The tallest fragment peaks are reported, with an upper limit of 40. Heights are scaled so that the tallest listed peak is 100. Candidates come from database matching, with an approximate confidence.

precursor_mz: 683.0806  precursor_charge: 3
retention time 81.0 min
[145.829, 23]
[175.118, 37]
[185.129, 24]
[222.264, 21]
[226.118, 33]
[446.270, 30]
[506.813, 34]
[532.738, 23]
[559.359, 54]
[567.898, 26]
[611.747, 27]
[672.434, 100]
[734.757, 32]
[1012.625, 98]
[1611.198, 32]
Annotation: 175.118 -> y1, 446.270 -> y4, 559.359 -> y5, 672.434 -> y6, 1012.625 -> y10, 506.813 -> y10++, 185.129 -> b2, 226.118 -> internal PQ
Best candidate: ALAPQLAGLLSPGSVLLLSAR
Confidence: fairly high
Formula: C93H163N25O26
Calculated monoisotopic mass: 2046.2201 Da
Mass error: -0.1 ppm
Share of listed intensity explained: 69%
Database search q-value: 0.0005
Source protein: Sepiapterin reductase (Spr, P18297)
Protein positions: 23-43
Protein's organism: Rattus norvegicus
Observed mass: 2046.220 Da
Residues the ladder does not order: A1-L2, A3-S11, P12-V15, L18-A20

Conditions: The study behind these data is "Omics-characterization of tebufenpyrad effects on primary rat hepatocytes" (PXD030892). The biological material was derived from Rattus norvegicus. Conditions of this sample: treatment: vehicle (DMSO); dose: 0 µM (1% DMSO); time: 24 h. The peptides come from proteins digested with trypsin. Measured on Q Exactive.